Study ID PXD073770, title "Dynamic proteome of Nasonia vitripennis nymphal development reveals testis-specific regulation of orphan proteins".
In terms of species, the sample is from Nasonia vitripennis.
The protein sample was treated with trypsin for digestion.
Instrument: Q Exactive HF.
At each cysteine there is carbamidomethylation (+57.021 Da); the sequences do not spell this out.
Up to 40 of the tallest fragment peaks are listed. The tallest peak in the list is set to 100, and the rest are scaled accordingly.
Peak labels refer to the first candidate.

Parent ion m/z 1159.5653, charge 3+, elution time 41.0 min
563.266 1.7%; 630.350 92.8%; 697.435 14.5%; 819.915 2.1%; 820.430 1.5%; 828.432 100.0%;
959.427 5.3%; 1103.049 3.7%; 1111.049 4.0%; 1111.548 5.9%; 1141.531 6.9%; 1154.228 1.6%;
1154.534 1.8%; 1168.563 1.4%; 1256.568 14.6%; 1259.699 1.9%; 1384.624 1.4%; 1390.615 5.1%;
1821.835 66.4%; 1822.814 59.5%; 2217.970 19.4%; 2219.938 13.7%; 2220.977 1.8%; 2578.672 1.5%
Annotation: y7 = 697.435, y12 = 1259.699, y12 2+ = 630.350, y16 2+ = 828.432, y21 2+ = 1111.049, y22 2+ = 1168.563, b11 = 1141.531, b12 = 1256.568, b13 = 1384.624, b17 = 1821.835, b21 = 2217.970, b26 2+ = 1390.615, y16-NH3 2+ = 819.915, int(PGHRD) = 563.266, y21 2+ isotope = 1111.548
Peptide candidates:
1. GRPTEGEIVSDDQPPQDPPSDPGHRDPVVAVGR [0.60]
2. none of these [0.40]
Neutral mass: 3475.674 Da